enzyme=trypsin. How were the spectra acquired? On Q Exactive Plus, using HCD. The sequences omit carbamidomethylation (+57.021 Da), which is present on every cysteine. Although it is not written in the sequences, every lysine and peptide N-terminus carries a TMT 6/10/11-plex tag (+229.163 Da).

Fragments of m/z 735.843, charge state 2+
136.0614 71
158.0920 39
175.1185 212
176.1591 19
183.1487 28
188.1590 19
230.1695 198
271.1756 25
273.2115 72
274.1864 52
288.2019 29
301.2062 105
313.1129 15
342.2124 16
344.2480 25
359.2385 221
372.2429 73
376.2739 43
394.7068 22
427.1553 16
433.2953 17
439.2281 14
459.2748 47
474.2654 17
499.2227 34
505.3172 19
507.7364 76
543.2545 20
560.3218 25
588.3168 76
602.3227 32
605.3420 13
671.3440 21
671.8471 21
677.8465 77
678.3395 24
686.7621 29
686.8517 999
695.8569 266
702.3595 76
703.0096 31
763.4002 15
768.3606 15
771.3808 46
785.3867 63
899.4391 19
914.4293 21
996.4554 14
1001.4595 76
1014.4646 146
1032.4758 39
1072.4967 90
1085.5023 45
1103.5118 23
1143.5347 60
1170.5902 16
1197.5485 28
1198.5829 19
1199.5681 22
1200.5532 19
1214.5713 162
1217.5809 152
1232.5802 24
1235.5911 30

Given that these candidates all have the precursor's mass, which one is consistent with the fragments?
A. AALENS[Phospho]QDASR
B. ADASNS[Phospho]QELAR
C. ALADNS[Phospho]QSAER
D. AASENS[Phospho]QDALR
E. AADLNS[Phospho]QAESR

Final answer: D, AASENS[Phospho]QDALR.

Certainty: 0.99
Annotation:
158.0920 y(1)-NH3+
175.1185 y(1)+
230.1695 intact tag
271.1756 y(2)-NH3+
273.2115 a(1)+
288.2019 y(2)+
301.2062 b(1)+
342.2124 y(3)-NH3+
344.2480 a(2)+
359.2385 y(3)+
372.2429 b(2)+
459.2748 b(3)+
474.2654 y(4)+
560.3218 a(4)+
588.3168 b(4)+
602.3227 y(5)+
671.3440 y(6)-H3PO4+
686.8517 precursor-H3PO4++
702.3595 b(5)+
771.3808 b(6)-H3PO4+
785.3867 y(7)-H3PO4+
899.4391 b(7)-H3PO4+
914.4293 y(8)-H3PO4+
1001.4595 y(9)-H3PO4+
1014.4646 b(8)-H3PO4+
1072.4967 y(10)-H3PO4+
1085.5023 b(9)-H3PO4+
1198.5829 b(10)-H3PO4+